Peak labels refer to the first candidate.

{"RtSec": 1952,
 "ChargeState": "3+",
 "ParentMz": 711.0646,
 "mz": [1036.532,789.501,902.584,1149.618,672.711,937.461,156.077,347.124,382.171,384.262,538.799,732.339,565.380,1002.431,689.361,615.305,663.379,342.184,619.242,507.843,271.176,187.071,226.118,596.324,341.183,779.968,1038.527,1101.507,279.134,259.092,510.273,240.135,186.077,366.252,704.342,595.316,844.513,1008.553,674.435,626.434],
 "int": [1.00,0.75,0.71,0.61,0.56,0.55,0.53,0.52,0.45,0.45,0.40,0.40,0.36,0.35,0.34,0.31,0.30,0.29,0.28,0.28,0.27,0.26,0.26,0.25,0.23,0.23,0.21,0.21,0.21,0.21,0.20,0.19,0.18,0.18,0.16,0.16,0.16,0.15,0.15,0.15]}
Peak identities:
* 626.434 = y5
* 789.501 = y6 +Y
* 902.584 = y7 +I
* 565.380 = y9(2+) +VK
* 779.968 = y13(2+)
* 187.071 = b2 +AD
* 1002.431 = b9
* 1101.507 = b10 +V
* 615.305 = b11(2+) +K
* 1008.553 = b17(2+)
Best hit: ADEEKKEGDVKIYKRLIP
Probability: 90%
Modified residues: none
Elemental formula: C95H159N25O30
Precursor mass error: +1.6 ppm
Cleavages seen: 8 of 17
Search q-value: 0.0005
Source protein: Single domain-containing protein (HERILL_LOCUS16277, A0A7R8Z1W2)
Neutral mass: 2130.172 Da
Order taken from the database: A1-D2, E3-K5, K6-D9, K14-I17

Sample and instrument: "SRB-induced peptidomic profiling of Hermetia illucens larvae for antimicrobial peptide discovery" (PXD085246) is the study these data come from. Sample from Hermetia illucens. The study looks for antimicrobial peptides that black soldier fly larvae make when challenged with the sulfate-reducing bacterium Desulfovibrio vulgaris. Fifth-instar larvae injected with D. vulgaris were compared with untreated control larvae by peptidomics, and upregulated peptides were screened as antimicrobial candidates. Experimental condition: material: whole larvae; time: fifth-instar larvae, 24 h after challenge; treatment: untreated control; extract: 8 M urea lysate, ultrafiltration filtrate (peptides). Proteolytic digestion was not part of the sample preparation. Fragmentation was carried out by HCD, with Q Exactive HF-X as the instrument.